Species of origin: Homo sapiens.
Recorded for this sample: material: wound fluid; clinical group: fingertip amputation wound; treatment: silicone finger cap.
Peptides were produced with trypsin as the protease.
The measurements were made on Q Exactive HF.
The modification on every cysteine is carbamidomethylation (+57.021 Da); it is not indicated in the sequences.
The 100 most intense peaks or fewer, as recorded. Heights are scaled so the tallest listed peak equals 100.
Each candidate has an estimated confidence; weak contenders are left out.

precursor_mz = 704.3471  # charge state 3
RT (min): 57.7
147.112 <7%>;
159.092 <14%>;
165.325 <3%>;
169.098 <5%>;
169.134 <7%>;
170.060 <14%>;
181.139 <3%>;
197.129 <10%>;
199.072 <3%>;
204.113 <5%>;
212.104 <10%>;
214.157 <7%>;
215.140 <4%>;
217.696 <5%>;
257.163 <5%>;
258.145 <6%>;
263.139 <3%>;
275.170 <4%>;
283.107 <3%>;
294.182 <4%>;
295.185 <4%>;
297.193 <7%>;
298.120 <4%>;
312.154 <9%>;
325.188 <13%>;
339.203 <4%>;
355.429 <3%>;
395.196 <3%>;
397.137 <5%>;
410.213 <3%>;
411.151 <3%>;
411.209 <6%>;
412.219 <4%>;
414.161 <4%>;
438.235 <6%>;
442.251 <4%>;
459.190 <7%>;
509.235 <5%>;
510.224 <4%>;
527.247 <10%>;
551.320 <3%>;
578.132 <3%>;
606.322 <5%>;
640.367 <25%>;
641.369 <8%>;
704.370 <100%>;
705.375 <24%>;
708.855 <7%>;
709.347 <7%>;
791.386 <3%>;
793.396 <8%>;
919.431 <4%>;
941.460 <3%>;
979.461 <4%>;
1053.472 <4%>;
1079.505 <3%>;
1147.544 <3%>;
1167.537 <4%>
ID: (+26)-LGQSDPAPLQHQM(ox)DIYQK
P(correct): 0.85
Close rivals: none in contention
PTMs: an acetaldehyde adduct on the N-terminus and oxidation on M13
Error: +2.0 ppm
Intensity explained: 23%
Backbone bonds with an ion: 9 of 17
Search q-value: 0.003
Precursor neutral mass: 2110.019 Da
Order not fixed by the main ion series: L1-G2, P6-A7, P8-D14
Peak annotations: y1 (147.112); a2 (169.134); b2 (197.129); y2-H2O (257.163); y2-NH3 (258.145); y2 (275.170); a3 (297.193); b3 (325.188); int(PLQ) (339.203); b4-NH3 (395.196); b4 (412.219); y3 (438.235); b5-H2O (509.235); b5-NH3 (510.224); b5 (527.247); y4 (551.320); y11^2 (708.855)